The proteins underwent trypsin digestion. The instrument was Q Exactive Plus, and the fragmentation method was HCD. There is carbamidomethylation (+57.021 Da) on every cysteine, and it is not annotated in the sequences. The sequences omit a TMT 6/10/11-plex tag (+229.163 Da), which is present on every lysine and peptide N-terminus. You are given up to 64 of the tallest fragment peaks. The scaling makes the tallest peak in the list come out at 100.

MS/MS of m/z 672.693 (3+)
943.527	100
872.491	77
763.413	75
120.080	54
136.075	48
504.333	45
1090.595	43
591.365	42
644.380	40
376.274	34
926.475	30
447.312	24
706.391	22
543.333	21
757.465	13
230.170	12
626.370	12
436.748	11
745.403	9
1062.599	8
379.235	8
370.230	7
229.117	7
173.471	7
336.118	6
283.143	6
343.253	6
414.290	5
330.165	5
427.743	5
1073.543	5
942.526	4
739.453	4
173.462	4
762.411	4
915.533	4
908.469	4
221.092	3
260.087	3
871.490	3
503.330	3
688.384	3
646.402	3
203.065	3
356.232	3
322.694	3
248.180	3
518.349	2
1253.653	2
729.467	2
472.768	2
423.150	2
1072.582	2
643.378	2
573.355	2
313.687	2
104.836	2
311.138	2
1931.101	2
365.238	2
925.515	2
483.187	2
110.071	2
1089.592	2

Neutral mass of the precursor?
2015.057 Da, from (m/z − 1.00728) × 3.

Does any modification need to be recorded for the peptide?
No.

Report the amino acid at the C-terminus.
K, that is, lysine.

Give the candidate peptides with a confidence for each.
IAETIDAFYGDSGAK
Chance of being right: 99%
Other contenders: none

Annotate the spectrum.
y1 376.274, y2 447.312, y3 504.333, y4 591.365, y5 706.391, y6 763.413, y7 926.475, y8 1073.543, b1 343.253, b2 414.290, b3 543.333, b4 644.380, b5 757.465, b6 872.491, b7 943.527, b8 1090.595, b9 1253.653, y4-H2O 573.355, y5-H2O 688.384, y6-H2O 745.403, y7-H2O 908.469, b4-H2O 626.370, b5-H2O 739.453, b7-H2O 925.515, b8-H2O 1072.582, a5 729.467, a7 915.533, a8 1062.599, internal-DS 203.065, internal-YG 221.092, internal-ID 229.117, internal-GDS 260.087, internal-FY-CO 283.143, internal-FY 311.138, internal-TID 330.165, internal-YGD 336.118, internal-YGDS 423.150, internal-FYGD 483.187, imm(F) 120.080, imm(Y) 136.075, tag ion 230.170

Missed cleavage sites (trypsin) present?
None were missed.